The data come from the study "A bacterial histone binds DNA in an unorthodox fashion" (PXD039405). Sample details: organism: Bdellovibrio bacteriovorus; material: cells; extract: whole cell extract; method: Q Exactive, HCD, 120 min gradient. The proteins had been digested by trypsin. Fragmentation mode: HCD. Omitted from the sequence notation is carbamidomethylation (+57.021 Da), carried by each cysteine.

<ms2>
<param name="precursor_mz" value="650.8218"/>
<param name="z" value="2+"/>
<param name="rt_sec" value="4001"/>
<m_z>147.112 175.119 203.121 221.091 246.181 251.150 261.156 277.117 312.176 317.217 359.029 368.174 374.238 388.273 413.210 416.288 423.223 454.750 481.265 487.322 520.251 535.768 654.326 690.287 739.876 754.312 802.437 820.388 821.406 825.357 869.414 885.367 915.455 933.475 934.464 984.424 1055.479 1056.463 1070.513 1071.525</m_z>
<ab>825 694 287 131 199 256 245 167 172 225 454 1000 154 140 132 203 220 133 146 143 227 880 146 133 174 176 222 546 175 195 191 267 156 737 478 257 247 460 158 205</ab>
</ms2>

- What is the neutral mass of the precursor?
  1299.629 Da, found by subtracting 1.00728 from the m/z and multiplying the difference by 2.

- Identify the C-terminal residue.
  Lysine (K)

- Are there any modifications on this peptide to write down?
  No, none to report.

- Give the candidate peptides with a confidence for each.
  MVHLCDEVAVK
Certainty: 0.99

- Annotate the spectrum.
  {"y1": 147.112, "a2": 203.121, "y2": 246.181, "internal HL": 251.150, "y3": 317.217, "b3": 368.174, "y4": 416.288, "b4": 481.265, "y9^2": 535.768, "y7": 820.388, "b7": 885.367, "y8-H2O": 915.455, "y8": 933.475, "b8": 984.424, "b9": 1055.479, "y9": 1070.513, "y9+i": 1071.525}

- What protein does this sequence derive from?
  3-methyl-2-oxobutanoate dehydrogenase (2-methylpropanoyl-transferring) (B9G79_13730, A0A1Z3NAU4, Bdellovibrio bacteriovorus), residues 235 to 245.

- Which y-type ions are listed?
  y1, y2, y3, y4, y7, y8 and y9.

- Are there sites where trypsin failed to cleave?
  Count: 0.

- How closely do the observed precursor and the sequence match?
  By calculation the m/z is 650.8230, which means an error of -1.9 ppm.